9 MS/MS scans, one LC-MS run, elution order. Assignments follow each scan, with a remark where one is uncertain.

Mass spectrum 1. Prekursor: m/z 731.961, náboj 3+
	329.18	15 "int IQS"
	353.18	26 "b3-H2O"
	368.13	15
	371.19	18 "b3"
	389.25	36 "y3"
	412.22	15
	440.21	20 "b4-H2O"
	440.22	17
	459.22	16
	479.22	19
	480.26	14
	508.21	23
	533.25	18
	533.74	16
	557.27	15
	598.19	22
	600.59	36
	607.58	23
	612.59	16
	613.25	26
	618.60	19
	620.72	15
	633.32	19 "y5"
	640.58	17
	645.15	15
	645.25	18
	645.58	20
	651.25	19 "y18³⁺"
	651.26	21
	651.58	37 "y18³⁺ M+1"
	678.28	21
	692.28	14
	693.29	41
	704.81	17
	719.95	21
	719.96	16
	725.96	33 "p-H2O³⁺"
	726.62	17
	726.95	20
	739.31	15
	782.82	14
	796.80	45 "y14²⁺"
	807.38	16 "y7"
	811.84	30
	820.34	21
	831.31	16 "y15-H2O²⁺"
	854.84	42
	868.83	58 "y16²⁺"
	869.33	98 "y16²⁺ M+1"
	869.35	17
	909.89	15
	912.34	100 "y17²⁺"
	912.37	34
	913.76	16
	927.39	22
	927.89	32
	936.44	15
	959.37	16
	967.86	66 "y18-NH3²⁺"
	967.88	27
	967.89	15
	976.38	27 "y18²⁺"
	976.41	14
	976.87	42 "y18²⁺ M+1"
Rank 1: EIQSGSSSS(+79.97)DAEESSEDNKK (very low) or EIQSGSS(+79.97)SSDAEESSEDNKK (very low) or EIQSGSSS(+79.97)SDAEESSEDNKK (very low)
The doubt is over which residue is modified.

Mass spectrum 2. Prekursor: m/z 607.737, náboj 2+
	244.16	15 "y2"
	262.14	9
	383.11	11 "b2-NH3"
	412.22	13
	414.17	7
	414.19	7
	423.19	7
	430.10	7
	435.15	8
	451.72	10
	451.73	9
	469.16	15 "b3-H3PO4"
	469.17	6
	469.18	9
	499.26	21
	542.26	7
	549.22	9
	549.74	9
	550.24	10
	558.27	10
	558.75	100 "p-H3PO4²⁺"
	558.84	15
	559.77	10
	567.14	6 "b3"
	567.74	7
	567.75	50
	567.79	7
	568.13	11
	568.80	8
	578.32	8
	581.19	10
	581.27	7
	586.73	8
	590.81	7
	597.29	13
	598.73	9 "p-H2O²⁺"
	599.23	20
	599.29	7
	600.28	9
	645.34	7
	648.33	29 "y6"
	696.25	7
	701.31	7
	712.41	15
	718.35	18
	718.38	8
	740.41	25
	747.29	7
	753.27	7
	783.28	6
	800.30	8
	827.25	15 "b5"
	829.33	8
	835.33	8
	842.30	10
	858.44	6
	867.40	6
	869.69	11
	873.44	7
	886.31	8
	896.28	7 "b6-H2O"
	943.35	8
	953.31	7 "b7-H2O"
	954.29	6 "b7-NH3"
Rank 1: Y(+79.97)RS(+79.97)PYSGPK (fairly high)

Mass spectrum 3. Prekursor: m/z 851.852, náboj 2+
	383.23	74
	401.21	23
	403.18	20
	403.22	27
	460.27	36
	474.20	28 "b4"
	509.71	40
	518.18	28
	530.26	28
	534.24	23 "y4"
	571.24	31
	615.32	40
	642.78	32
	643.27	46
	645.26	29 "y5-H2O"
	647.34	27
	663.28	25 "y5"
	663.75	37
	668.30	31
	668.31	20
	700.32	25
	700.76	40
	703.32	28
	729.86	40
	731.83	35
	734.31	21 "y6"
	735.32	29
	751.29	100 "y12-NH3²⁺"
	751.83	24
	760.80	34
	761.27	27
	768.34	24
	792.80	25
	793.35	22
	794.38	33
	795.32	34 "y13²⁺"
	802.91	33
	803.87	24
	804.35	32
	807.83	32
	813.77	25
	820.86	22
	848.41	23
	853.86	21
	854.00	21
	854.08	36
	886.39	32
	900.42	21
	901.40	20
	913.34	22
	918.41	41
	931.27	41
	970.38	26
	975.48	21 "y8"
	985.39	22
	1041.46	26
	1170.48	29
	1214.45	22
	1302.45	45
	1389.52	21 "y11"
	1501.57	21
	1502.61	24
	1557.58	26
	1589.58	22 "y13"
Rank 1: IAEC(+57.02)SS(+79.97)QLAEEEEK (medium) or IAEC(+57.02)S(+79.97)SQLAEEEEK (very low)
The doubt is over which residue is modified.

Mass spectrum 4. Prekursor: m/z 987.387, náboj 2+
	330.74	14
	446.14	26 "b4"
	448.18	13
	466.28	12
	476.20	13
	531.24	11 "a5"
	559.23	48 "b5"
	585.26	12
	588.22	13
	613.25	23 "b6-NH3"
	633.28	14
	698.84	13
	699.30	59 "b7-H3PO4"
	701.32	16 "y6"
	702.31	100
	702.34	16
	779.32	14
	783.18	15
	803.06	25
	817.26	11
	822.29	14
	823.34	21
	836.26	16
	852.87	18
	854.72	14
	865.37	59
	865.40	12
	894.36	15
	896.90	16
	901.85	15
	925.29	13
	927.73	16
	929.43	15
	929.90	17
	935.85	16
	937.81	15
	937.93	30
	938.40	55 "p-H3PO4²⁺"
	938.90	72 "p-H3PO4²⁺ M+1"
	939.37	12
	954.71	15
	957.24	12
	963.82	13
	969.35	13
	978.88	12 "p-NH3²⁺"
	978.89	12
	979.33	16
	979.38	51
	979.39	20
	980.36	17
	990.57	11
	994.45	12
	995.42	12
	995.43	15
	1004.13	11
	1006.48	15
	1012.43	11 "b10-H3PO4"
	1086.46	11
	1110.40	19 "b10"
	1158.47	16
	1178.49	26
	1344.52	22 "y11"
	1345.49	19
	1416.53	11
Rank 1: DSENLAS(+79.97)PSEYPENGER (medium) or DSENLASPS(+79.97)EYPENGER (very low)
The doubt is over which residue is modified.

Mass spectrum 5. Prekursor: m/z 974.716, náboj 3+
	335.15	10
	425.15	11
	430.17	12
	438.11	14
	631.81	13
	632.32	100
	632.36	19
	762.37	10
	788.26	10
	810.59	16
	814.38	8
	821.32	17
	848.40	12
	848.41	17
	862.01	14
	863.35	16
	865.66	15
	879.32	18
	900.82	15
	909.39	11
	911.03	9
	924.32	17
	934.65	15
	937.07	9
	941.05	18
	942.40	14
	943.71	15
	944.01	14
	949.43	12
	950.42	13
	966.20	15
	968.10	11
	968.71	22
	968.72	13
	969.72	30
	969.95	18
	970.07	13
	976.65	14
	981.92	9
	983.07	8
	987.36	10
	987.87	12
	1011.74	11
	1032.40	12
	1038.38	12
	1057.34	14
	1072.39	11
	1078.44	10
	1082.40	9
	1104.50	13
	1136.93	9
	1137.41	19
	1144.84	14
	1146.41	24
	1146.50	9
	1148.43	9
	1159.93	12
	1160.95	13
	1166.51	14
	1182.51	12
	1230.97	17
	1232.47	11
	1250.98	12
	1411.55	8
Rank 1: no peptide assigned

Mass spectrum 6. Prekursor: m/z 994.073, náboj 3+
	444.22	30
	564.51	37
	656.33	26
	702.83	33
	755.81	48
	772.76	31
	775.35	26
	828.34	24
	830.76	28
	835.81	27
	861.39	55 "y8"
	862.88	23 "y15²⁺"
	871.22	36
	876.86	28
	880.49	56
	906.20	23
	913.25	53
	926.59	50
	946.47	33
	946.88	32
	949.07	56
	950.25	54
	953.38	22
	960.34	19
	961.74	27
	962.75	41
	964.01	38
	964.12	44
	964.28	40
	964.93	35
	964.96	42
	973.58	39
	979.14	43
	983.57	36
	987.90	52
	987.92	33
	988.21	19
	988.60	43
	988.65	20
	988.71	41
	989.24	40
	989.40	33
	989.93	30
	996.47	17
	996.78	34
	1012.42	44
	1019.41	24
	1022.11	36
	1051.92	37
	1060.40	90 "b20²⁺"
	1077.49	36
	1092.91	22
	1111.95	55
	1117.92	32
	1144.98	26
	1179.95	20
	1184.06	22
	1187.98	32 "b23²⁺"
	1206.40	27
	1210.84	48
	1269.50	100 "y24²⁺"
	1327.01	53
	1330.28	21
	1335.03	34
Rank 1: ALEEGDGSVSGSS(+79.97)PRSDIS(+79.97)QPASQDGMR (very low) or ALEEGDGSVS(+79.97)GSSPRSDIS(+79.97)QPASQDGMR (very low) or ALEEGDGS(+79.97)VSGSSPRSDIS(+79.97)QPASQDGMR (very low) or ALEEGDGSVSGS(+79.97)SPRSDIS(+79.97)QPASQDGMR (very low)
The doubt is over which residue is modified.

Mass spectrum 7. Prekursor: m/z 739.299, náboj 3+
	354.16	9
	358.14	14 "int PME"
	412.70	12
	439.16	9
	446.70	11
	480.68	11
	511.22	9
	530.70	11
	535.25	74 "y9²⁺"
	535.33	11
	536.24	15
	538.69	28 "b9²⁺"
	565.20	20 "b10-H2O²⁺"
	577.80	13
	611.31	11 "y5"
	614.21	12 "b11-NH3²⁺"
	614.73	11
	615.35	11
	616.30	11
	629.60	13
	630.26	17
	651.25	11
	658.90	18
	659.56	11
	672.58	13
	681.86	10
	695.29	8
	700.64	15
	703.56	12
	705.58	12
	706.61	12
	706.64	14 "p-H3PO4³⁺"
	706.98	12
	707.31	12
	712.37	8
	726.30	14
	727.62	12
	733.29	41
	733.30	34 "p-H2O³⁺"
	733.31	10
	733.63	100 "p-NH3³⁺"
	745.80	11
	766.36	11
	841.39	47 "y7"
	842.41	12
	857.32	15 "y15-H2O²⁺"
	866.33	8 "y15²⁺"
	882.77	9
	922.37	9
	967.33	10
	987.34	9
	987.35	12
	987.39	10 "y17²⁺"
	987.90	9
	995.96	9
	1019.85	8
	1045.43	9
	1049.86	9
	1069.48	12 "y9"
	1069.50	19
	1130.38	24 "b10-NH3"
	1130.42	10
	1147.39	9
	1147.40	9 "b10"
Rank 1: QNLEGDHS(+79.97)DAPMETETSFK (fairly high)

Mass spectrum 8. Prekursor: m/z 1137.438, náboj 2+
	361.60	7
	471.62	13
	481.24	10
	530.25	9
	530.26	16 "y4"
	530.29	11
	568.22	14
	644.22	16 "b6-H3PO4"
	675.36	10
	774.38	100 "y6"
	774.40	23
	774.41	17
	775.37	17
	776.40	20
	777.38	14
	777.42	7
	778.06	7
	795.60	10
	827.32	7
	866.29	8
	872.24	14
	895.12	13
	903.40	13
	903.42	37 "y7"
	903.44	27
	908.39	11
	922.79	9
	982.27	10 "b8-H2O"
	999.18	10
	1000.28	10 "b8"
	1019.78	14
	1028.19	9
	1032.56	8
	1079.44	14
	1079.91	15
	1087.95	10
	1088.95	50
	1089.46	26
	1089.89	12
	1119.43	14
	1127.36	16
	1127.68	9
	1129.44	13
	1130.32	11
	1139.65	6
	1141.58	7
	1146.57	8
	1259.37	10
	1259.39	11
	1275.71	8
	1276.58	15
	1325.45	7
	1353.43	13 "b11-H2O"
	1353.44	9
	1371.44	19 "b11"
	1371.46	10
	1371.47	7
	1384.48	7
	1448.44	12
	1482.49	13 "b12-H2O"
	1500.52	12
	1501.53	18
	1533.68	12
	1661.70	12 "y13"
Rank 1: EDNSS(+79.97)EEEEEIEPFPEER (low) or EDNS(+79.97)SEEEEEIEPFPEER (very low)
The doubt is over which residue is modified.

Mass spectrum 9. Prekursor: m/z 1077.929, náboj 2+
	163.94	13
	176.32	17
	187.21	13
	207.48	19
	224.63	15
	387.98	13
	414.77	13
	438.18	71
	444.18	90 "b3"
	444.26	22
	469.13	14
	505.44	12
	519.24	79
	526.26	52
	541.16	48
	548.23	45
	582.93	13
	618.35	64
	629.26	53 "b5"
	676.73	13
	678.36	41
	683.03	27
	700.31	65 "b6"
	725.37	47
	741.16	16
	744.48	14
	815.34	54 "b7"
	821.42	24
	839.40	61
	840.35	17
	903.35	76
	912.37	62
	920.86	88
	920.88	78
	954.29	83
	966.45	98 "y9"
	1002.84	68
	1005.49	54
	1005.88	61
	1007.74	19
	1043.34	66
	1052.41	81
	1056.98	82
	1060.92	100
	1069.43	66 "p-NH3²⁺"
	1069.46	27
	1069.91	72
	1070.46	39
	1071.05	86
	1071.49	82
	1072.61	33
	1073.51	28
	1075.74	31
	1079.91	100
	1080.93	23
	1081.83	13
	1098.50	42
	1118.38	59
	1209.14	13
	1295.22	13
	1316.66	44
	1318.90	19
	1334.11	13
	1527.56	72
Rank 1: WEQGQADY(+79.97)MGADSFDNIK (fairly high)

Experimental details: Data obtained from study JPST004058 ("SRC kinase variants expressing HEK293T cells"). The sample under study is from Homo sapiens. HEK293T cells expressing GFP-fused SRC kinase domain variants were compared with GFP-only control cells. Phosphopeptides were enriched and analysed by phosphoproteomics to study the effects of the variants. Recorded for this sample: strain: HEK293T; material: cell lysate; extract: TiO2 phosphopeptide enrichment. The enzyme used for digestion was trypsin.